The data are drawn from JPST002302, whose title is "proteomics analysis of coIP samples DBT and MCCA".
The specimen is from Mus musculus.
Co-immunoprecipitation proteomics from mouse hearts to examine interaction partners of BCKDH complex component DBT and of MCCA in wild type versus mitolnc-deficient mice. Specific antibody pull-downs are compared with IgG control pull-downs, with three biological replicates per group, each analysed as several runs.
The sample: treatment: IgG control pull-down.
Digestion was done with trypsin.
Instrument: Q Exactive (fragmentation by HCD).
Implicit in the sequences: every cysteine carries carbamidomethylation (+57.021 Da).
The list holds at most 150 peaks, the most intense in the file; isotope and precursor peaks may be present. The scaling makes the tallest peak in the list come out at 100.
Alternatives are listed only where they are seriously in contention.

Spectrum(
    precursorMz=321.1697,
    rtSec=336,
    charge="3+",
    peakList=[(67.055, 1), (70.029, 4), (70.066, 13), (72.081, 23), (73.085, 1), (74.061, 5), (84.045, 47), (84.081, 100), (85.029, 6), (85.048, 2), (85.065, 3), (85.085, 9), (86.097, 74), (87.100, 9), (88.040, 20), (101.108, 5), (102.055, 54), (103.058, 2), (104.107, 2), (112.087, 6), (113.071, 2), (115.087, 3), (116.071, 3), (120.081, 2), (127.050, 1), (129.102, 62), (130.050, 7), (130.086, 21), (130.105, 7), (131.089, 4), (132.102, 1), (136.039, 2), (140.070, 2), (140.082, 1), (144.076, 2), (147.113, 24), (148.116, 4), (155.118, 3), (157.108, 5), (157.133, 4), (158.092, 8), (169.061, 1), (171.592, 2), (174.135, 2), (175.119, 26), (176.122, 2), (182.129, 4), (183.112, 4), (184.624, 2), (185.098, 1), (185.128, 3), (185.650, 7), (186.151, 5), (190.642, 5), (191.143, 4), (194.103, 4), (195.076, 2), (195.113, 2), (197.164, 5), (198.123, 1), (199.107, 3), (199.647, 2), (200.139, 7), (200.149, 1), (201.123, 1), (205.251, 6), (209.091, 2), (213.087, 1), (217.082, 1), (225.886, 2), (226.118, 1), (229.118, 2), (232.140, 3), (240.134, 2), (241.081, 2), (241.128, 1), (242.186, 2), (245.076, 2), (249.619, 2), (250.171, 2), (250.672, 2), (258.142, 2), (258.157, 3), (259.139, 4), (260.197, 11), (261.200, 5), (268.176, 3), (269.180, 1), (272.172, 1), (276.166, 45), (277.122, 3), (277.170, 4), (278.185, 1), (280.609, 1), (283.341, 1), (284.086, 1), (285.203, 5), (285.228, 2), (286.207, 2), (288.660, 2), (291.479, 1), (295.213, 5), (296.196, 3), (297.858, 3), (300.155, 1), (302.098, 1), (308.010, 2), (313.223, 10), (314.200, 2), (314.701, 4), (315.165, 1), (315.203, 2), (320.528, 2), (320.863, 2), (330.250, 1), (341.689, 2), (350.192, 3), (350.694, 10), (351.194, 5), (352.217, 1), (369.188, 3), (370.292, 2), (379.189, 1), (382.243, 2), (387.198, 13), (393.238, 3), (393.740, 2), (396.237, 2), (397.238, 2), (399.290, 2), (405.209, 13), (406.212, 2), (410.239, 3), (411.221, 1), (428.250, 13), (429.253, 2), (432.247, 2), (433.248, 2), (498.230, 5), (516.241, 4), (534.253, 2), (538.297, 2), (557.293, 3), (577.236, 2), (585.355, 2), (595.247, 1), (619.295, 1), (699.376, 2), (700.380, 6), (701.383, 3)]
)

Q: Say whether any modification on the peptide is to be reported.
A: The answer is no.

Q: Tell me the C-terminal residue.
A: The residue is arginine (R).

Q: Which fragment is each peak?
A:
* 175.119 = y1
* 276.166 = y2
* 405.209 = y3
* 534.253 = y4
* 200.139 = b2
* 313.223 = b3
* 428.250 = b4
* 557.293 = b5
* 157.108 = y1-H2O
* 158.092 = y1-NH3
* 258.157 = y2-H2O
* 259.139 = y2-NH3
* 387.198 = y3-H2O
* 194.103 = y3-H2O++
* 516.241 = y4-H2O
* 182.129 = b2-H2O
* 183.112 = b2-NH3
* 295.213 = b3-H2O
* 296.196 = b3-NH3
* 410.239 = b4-H2O
* 411.221 = b4-NH3
* 101.108 = a1
* 285.228 = a3
* 315.165 = p-H2O+++
* 300.155 = internal-ALD
* 74.061 = Imm-T
* 84.045 = Imm-E-H2O
* 84.081 = Imm-K-NH3
* 86.097 = Imm-L/I
* 88.040 = Imm-D
* 102.055 = Imm-E
* 112.087 = Imm-R-NH3
* 85.048 = Imm-E-H2O isotope
* 87.100 = Imm-L/I isotope
* 103.058 = Imm-E isotope
* 176.122 = y1 isotope
* 277.170 = y2 isotope
* 406.212 = y3 isotope
* 429.253 = b4 isotope

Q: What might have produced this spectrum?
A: KALDEETR [confident, 99%]

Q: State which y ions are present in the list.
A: y1, y2, y3 and y4.

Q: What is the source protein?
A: Myosin-11 (Myh11, O08638), residues 1181 to 1188.

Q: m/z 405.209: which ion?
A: That's y3 at m/z 405.209, in other words the last 3 residues (ETR), charge 1+.

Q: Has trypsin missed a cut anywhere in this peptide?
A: Uncut after K1; total 1.